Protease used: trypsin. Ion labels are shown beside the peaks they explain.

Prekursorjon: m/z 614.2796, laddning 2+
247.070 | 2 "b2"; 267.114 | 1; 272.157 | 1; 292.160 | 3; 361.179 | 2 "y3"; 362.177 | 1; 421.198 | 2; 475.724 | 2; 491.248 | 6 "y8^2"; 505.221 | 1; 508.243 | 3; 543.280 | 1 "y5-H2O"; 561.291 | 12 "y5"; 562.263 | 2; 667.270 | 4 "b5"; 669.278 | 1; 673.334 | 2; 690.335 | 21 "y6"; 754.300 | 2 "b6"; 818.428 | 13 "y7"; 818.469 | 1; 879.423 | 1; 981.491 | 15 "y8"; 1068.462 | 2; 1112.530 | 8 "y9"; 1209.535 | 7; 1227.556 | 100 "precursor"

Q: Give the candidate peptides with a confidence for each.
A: DMYKESIEGR - confident

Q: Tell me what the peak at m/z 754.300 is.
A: The annotation at m/z 754.300 is b6, which stands for the first 6 residues (DMYKES), charge 1+.